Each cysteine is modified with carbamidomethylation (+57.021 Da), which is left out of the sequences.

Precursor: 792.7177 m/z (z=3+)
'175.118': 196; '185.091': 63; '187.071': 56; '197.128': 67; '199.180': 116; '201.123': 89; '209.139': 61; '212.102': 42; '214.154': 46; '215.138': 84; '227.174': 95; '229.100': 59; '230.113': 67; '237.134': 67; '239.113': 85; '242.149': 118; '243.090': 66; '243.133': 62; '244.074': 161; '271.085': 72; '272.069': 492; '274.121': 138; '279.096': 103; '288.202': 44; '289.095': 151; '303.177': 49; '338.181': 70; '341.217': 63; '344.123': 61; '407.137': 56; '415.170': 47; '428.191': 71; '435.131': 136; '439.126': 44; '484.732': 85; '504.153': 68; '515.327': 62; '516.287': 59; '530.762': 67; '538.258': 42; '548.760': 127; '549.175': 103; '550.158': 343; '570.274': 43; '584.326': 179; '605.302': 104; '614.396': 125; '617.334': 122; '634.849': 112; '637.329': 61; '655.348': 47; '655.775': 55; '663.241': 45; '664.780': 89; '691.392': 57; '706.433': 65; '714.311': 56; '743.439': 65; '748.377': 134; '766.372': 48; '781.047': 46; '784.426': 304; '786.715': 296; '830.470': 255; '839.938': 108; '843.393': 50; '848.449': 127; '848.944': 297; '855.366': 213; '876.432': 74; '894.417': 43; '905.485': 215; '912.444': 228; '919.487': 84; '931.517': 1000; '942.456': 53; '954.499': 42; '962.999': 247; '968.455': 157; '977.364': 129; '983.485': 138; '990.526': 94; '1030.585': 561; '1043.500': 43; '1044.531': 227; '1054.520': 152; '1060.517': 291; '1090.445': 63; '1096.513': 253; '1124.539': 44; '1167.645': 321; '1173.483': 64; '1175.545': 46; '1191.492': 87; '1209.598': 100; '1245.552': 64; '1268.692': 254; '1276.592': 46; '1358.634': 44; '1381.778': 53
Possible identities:
1. QCYDLEGEITHVTSEVNILR: 99%
Modifications: only the fixed ones
Chemical formula: C101H162N28O36S
Calculated mass: 2375.1427 Da
Intensity explained: 63%
Cleavages seen: 17 of 19
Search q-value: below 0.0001
Protein match: Envoplakin a (evpla, A0A671YGU6)
Organism: Sparus aurata
Order not shown by the fragments: G7-E8, N17-I18
Ion assignments: y8+ (931.52), y9+ (1030.59), b2-NH3+ (272.07), b4-NH3+ (550.16), y10+ (1167.65), y14++ (784.43), y15++ (848.94), parent-H2O+++ (786.72), y7+ (830.47), y11+ (1268.69), y17++ (963.00), y18++ (1044.53), y16++ (905.49), y1+ (175.12), y10++ (584.33), b2+ (289.10), b3-NH3+ (435.13), b8-H2O+ (977.36), y5+ (614.40), int(IL-CO) (199.18), y11++ (634.85), y15-H2O++ (839.94), int(YD) (279.10), b4-H2O+ (549.18), int(IL) (227.17), b11-H2O++ (664.78), int(VT) (201.12), b10-H2O+ (1191.49), int(TH) (239.11), int(IT) (215.14), b2-H2O+ (271.09), int(THV) (338.18), int(HV) (237.13), int(IT-H2O) (197.13), y6+ (743.44), int(NIL) (341.22), b9-H2O+ (1090.45), y4+ (515.33), int(LE) (243.13), int(HV-CO) (209.14), y12++ (691.39), int(EG) (187.07), b12-H2O++ (714.31), y12+ (1381.78), b5-NH3+ (663.24), y2+ (288.20), int(CYD) (439.13), y19++ (1124.54)

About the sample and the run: The sample comes from Sparus aurata. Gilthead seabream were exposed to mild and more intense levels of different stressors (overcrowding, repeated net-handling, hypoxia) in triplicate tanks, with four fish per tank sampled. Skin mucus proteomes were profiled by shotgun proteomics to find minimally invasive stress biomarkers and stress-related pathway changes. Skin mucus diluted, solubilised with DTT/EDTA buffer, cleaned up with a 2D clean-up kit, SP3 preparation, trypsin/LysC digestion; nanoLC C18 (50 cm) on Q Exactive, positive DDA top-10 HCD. The sample: material: skin mucus; treatment: hypoxia. Proteins were cut into peptides with trypsin. Measurements were performed with Q Exactive as the instrument.